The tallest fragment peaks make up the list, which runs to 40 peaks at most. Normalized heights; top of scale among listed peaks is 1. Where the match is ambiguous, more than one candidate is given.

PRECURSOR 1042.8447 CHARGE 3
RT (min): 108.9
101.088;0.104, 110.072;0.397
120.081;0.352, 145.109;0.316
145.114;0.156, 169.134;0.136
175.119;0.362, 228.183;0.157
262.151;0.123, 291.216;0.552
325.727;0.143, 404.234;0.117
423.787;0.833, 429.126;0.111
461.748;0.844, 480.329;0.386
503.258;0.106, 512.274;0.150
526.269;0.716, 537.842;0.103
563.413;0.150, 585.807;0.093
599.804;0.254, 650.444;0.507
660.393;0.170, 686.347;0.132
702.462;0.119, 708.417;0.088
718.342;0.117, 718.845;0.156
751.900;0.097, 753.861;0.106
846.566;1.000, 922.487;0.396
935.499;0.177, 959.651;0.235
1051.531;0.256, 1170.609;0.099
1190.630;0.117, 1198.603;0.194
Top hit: [iTRAQ4plex]-K[iTRAQ4plex]GGEFDEFVNDDT[Phospho]DDDLPVSK[iTRAQ4plex]K[iTRAQ4plex], 99%
Molecular formula: C122[13C]12H209N30[15N]4O49P | Calculated monoisotopic mass: 3125.4929 Da | Mass error: +6.2 ppm | Matched intensity: 73% | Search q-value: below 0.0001 | Precursor neutral mass: 3125.512 Da
Peak identities:
imm F 120.081
intact tag 145.109
y1+ 291.216
y3++ 325.727
b5++ 404.234
y5++ 423.787
b6++ 461.748
y6++ 480.329
b7++ 526.269
y7++ 537.842
y2+ 563.413
b8++ 599.804
y3+ 650.444
b4+ 660.393
y11-H3PO4++ 751.900
y5+ 846.566
b6+ 922.487
y6+ 959.651
b7+ 1051.531
a8+ 1170.609
b8+ 1198.603

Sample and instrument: Organism of origin: Mus musculus. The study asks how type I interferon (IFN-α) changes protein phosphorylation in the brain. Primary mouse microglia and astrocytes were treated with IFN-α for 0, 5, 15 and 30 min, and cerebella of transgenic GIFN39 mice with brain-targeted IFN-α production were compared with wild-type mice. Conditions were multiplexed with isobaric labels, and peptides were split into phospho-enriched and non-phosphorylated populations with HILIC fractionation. Experimental condition: material: primary astrocytes; extract: singly phosphorylated peptides; fraction: 2. Digestion of the proteins employed trypsin. The mass spectrometer was Q Exactive.